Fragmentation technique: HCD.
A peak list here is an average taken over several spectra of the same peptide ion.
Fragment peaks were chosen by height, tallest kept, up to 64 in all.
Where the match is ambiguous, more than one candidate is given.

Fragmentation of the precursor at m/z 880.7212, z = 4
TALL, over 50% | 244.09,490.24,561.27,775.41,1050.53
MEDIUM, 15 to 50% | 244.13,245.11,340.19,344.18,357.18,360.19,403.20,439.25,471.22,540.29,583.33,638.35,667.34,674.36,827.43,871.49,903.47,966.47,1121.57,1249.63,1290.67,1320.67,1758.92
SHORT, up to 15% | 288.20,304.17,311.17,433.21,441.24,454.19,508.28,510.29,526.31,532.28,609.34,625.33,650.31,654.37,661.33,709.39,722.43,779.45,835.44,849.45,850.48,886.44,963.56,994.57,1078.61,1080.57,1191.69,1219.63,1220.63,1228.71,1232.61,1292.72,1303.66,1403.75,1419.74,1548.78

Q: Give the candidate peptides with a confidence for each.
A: DQLNPVPAMLLGALNLTPIEVAQAFQTIASGGNR
Match confidence: 99%

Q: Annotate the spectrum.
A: 403.20: y4, 490.24: y5, 561.27: y6, 674.36: y7, 775.41: y8, 903.47: y9, 1050.53: y10, 1121.57: y11, 1419.74: y14, 1548.78: y15, 1758.92: y17, 244.09: b2, 357.18: b3, 471.22: b4, 667.34: b6, 835.44: b8, 966.47: b9, 886.44: y9-NH3, 454.19: b4-NH3, 650.31: b6-NH3, 311.17: int NPV, 340.19: int PIE, 439.25: int PIEV, 441.24: int TPIE, 510.29: int PIEVA, 526.31: int PAMLL, 583.33: int PAMLLG, 609.34: int PVPAML, 638.35: int PIEVAQ